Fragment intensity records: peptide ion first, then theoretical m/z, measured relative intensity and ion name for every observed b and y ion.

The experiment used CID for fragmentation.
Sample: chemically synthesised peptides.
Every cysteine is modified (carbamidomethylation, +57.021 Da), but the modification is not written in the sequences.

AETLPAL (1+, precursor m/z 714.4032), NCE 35
300.192 <100> (y_3)
302.135 <6> (b_3)
413.276 <5> (y_4)
415.219 <15> (b_4)
512.271 <4> (b_5)
514.324 <5> (y_5)
583.309 <19> (b_6)

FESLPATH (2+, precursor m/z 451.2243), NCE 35
156.077 <1> (y_1)
277.118 <60> (b_2)
328.162 <2> (y_3)
364.150 <9> (b_3)
425.214 <41> (y_4)
477.234 <6> (b_4)
538.298 <7> (y_5)
625.330 <100> (y_6)
754.373 <2> (y_7)

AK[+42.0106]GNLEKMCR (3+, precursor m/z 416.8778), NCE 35
242.150 <9> (b_2)
297.646 <2> (y_4++)
335.150 <1> (y_2)
466.190 <5> (y_3)
475.731 <1> (y_7++)
504.242 <100> (y_8++)
526.298 <2> (b_5)
589.294 <18> (y_9++)
594.285 <4> (y_4)
655.341 <1> (b_6)

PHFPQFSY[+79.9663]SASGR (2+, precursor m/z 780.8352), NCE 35
235.119 <29> (b_2)
319.172 <2> (y_3)
382.187 <15> (b_3)
390.210 <2> (y_4)
477.242 <2> (y_5)
541.719 <1> (y_9++)
590.245 <3> (y_10++)
607.299 <4> (b_5)
621.753 <3> (b_10++)
663.779 <20> (y_11++)
665.269 <3> (b_11++)
693.779 <2> (b_12++)
720.271 <4> (y_6)
732.309 <19> (y_12++)
754.367 <11> (b_6)
807.303 <6> (y_7)
954.372 <9> (y_8)
1082.430 <2> (y_9)
1084.429 <2> (b_8)
1179.483 <100> (y_10)
1242.498 <2> (b_10)
1326.551 <25> (y_11)
1329.530 <1> (b_11)
1386.551 <1> (b_12)

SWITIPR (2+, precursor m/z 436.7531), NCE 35
175.119 <96> (y_1)
243.655 <2> (y_4++)
272.172 <15> (y_2)
274.119 <81> (b_2)
300.197 <3> (y_5++)
385.256 <15> (y_3)
387.203 <52> (b_3)
393.237 <3> (y_6++)
486.303 <64> (y_4)
488.250 <8> (b_4)
599.388 <100> (y_5)
601.334 <7> (b_5)
698.387 <1> (b_6)

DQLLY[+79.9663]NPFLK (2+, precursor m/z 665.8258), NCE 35
244.093 <43> (b_2)
260.197 <1> (y_2)
357.177 <51> (b_3)
407.265 <1> (y_3)
470.261 <23> (b_4)
487.741 <1> (y_7++)
504.318 <8> (y_4)
544.283 <24> (y_8++)
608.312 <2> (y_9++)
618.361 <17> (y_5)
713.291 <9> (b_5)
827.333 <4> (b_6)
861.391 <100> (y_6)
974.475 <89> (y_7)
1071.455 <2> (b_8)
1087.559 <60> (y_8)
1184.539 <6> (b_9)

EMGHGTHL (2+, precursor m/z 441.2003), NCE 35
132.102 <4> (y_1)
261.090 <9> (b_2)
269.161 <9> (y_2)
282.648 <15> (y_5++)
307.124 <3> (b_6++)
311.159 <34> (y_6++)
318.112 <3> (b_3)
370.208 <7> (y_3)
375.653 <100> (b_7++)
376.679 <60> (y_7++)
427.230 <38> (y_4)
455.171 <9> (b_4)
512.192 <2> (b_5)
564.289 <7> (y_5)
613.240 <5> (b_6)
621.310 <47> (y_6)
750.299 <14> (b_7)
752.351 <2> (y_7)

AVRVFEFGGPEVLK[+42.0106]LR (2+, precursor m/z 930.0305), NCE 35
288.203 <2> (y_2)
327.214 <9> (b_3)
426.282 <4> (b_4)
453.745 <6> (b_8++)
458.309 <9> (y_3)
482.256 <2> (b_9++)
505.803 <1> (y_9++)
571.393 <12> (y_4)
573.351 <9> (b_5)
579.338 <2> (y_10++)
595.304 <3> (b_11++)
644.838 <3> (b_12++)
670.461 <53> (y_5)
701.380 <3> (b_13++)
702.393 <54> (b_6)
717.393 <2> (y_12++)
766.927 <4> (y_13++)
786.433 <5> (b_14++)
799.504 <7> (y_6)
842.975 <5> (b_15++)
844.978 <20> (y_14++)
849.462 <14> (b_7)
894.512 <11> (y_15++)
896.556 <22> (y_7)
906.483 <28> (b_8)
953.578 <21> (y_8)
963.505 <12> (b_9)
1010.599 <56> (y_9)
1060.557 <3> (b_10)
1157.668 <100> (y_10)
1189.600 <54> (b_11)
1286.710 <23> (y_11)
1288.668 <17> (b_12)
1401.753 <23> (b_13)
1433.779 <38> (y_12)
1532.847 <33> (y_13)
1571.858 <17> (b_14)
1684.942 <28> (b_15)

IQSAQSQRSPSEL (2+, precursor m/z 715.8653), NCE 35
242.150 <12> (b_2)
261.145 <1> (y_2)
329.182 <3> (b_3)
348.177 <2> (y_3)
400.219 <5> (b_4)
445.229 <28> (y_4)
450.238 <2> (b_8++)
452.230 <2> (y_8++)
493.754 <5> (b_9++)
516.259 <3> (y_9++)
528.278 <9> (b_5)
532.261 <31> (y_5)
542.281 <8> (b_10++)
551.778 <2> (y_10++)
585.797 <25> (b_11++)
595.294 <16> (y_11++)
615.310 <9> (b_6)
650.318 <100> (b_12++)
659.323 <17> (y_12++)
688.362 <39> (y_6)
743.368 <7> (b_7)
816.421 <13> (y_7)
899.469 <40> (b_8)
903.453 <27> (y_8)
986.501 <50> (b_9)
1031.512 <15> (y_9)
1102.549 <10> (y_10)
1170.586 <9> (b_11)
1189.581 <45> (y_11)

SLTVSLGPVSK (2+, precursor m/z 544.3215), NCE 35
201.123 <11> (b_2)
234.145 <8> (y_2)
244.147 <4> (y_5++)
300.689 <6> (y_6++)
302.171 <12> (b_3)
344.205 <2> (y_7++)
401.239 <14> (b_4)
430.266 <52> (y_4)
487.287 <100> (y_5)
488.271 <26> (b_5)
500.806 <5> (y_10++)
600.372 <22> (y_6)
601.356 <30> (b_6)
658.377 <30> (b_7)
687.404 <64> (y_7)
786.472 <21> (y_8)
854.498 <8> (b_9)
887.520 <47> (y_9)
941.530 <9> (b_10)

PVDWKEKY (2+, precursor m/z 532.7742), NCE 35
182.081 <14> (y_1)
197.128 <13> (b_2)
310.176 <9> (y_2)
312.155 <16> (b_3)
377.200 <3> (y_5++)
378.190 <2> (b_6++)
434.714 <5> (y_6++)
439.219 <5> (y_3)
442.237 <100> (b_7++)
484.248 <5> (y_7++)
498.235 <6> (b_4)
567.314 <7> (y_4)
626.330 <6> (b_5)
753.393 <20> (y_5)
755.372 <9> (b_6)
868.420 <57> (y_6)
883.467 <16> (b_7)
967.488 <8> (y_7)

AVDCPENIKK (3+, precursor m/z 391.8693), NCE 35
171.113 <28> (b_2)
286.140 <3> (b_3)
364.719 <6> (y_6++)
444.734 <31> (y_7++)
502.335 <100> (y_4)
551.782 <23> (y_9++)
728.430 <8> (y_6)

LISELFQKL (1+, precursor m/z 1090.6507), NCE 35
388.255 <9> (y_3)
443.250 <34> (b_4)
535.324 <51> (y_4)
556.334 <36> (b_5)
648.408 <52> (y_5)
703.403 <61> (b_6)
777.451 <15> (y_6)
831.461 <100> (b_7)
864.483 <74> (y_7)
959.556 <80> (b_8)
977.567 <37> (y_8)

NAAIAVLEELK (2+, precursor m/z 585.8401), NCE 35
186.087 <13> (b_2)
257.124 <33> (b_3)
260.197 <3> (y_2)
370.208 <35> (b_4)
389.239 <9> (y_3)
441.246 <12> (b_5)
493.300 <3> (y_9++)
518.282 <31> (y_4)
528.819 <2> (y_10++)
540.314 <16> (b_6)
631.366 <21> (y_5)
653.398 <19> (b_7)
730.435 <24> (y_6)
782.441 <7> (b_8)
801.472 <100> (y_7)
911.483 <4> (b_9)
914.556 <45> (y_8)
985.593 <28> (y_9)
1024.567 <11> (b_10)